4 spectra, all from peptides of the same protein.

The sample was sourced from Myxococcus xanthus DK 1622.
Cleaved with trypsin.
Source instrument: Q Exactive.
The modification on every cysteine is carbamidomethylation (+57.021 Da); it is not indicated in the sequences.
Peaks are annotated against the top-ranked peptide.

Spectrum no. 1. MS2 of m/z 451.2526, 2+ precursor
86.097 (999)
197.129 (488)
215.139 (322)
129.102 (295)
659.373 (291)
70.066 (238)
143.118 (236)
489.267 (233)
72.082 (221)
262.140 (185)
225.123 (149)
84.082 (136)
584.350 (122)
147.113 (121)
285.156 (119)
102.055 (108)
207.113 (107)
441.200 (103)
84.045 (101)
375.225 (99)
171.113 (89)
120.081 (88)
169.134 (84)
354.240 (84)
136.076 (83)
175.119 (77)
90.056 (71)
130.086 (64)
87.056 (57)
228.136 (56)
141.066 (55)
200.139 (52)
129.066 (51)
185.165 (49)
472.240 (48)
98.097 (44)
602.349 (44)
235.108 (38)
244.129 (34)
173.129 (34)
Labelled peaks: 147.113: y1 +K, 262.140: y2 +D, 375.225: y3 +L, 489.267: y4 +N, 602.349: y5 +L, 659.373: y6 +G, 129.102: y1-H2O, 130.086: y1-NH3, 244.129: y2-H2O, 472.240: y4-NH3, 225.123: b2-H2O, 102.055: a1, 215.139: a2, 143.118: LG-CO internal, 171.113: LG internal, 200.139: LN-CO internal, 228.136: LN internal, 285.156: GLN internal, 84.045: E-H2O immonium, 84.082: K-NH3 immonium, 86.097: L/I immonium, 87.056: N immonium
Putative IDs: {"ELGLNLDK": "firm, 99%"}

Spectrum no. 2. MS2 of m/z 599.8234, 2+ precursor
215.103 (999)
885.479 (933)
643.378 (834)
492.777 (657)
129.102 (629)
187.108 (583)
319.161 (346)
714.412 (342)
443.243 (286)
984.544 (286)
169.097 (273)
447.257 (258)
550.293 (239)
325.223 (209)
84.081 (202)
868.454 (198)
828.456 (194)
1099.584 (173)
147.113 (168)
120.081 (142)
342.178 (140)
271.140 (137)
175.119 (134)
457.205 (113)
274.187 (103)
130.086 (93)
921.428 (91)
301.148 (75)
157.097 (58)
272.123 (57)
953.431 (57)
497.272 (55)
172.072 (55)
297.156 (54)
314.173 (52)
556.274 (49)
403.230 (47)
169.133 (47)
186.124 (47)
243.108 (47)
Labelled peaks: 147.113: y1 +K, 319.161: y3 +GD, 447.257: y4 +K, 643.378: y6 +PV, 714.412: y7 +A, 828.456: y8 +N, 885.479: y9 +G, 443.243: y9²⁺, 984.544: y10 +V, 492.777: y10²⁺, 1099.584: y11 +D, 550.293: y11²⁺, 215.103: b2 +VD, 314.173: b3 +V, 556.274: b6 +GNA, 129.102: y1-H2O, 130.086: y1-NH3, 301.148: y3-H2O, 868.454: y9-NH3, 187.108: a2, 157.097: VG internal, 169.097: AP internal, 172.072: GN internal, 186.124: KG internal, 243.108: GNA internal, 271.140: VGN internal, 272.123: DVG internal, 325.223: PVK internal, 342.178: VGNA internal, 497.272: PVKGD internal, 84.081: K-NH3 immonium
Putative IDs: {"VDVGNAPVKGDK": "firm, 99%"}

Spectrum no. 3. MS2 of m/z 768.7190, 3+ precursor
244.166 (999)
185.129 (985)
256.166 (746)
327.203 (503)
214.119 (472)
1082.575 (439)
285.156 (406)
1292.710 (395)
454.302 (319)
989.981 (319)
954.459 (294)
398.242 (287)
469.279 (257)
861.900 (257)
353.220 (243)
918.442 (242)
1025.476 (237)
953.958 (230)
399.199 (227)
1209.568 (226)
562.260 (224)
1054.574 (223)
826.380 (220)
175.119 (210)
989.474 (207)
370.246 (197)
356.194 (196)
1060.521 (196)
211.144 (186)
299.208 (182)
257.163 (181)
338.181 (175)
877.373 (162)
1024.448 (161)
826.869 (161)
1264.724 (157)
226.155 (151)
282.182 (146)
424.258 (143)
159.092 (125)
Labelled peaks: 399.199: y3 +HDK, 562.260: y4 +Y, 877.373: y6 +WE, 1024.448: y7 +F, 1209.568: y9 +GK, 826.380: y13²⁺, 861.900: y14²⁺ +A, 918.442: y15²⁺ +L, 953.958: y16²⁺ +A, 989.474: y17²⁺ +A, 1060.521: y19²⁺ +AA, 185.129: b2 +LA, 256.166: b3 +A, 327.203: b4 +A, 398.242: b5 +A, 469.279: b6 +A, 299.208: a4, 370.246: a5, 214.119: AAA internal, 285.156: AAAA internal, 159.092: W immonium, 954.459: y16²⁺+i, 989.981: y17²⁺+i
Putative IDs: {"LAAAAALAANEQGKFWEYHDK": "firm, 99%"}

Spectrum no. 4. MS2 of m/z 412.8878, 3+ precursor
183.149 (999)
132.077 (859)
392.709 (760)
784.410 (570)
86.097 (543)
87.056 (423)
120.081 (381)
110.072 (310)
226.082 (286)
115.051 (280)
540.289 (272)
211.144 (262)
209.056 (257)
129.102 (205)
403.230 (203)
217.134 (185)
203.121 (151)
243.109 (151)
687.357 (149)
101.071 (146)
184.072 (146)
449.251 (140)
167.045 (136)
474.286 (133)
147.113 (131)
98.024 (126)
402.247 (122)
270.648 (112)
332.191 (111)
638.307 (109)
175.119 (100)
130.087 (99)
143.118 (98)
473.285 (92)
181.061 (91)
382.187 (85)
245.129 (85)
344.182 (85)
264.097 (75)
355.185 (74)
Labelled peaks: 147.113: y1 +K, 332.191: y3 +NA, 403.230: y4 +A, 540.289: y5 +H, 270.648: y5²⁺, 687.357: y6 +F, 344.182: y6²⁺, 784.410: y7 +P, 392.709: y7²⁺, 449.251: y8²⁺ +L, 243.109: b2 +NQ, 129.102: y1-H2O, 130.087: y1-NH3, 226.082: b2-NH3, 87.056: a1, 183.149: PL-CO internal, 211.144: PL internal, 217.134: PF-CO internal, 245.129: PF internal, 382.187: PFH internal, 638.307: PFHANA internal, 86.097: L/I immonium, 101.071: Q immonium, 110.072: H immonium, 120.081: F immonium
Putative IDs: {"NQPLPFHANAK": "firm, 99%"}

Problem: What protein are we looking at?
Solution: DSBA-like thioredoxin domain protein (MXAN_3206, Q1D7G6).

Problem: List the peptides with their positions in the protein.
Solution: ELGLNLDK (55-62), VDVGNAPVKGDK (375-386), NQPLPFHANAK (427-437), LAAAAALAANEQGKFWEYHDK (438-458).

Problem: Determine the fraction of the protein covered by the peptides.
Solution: The sequence coverage is 52 of 551 residues, equal to 9%.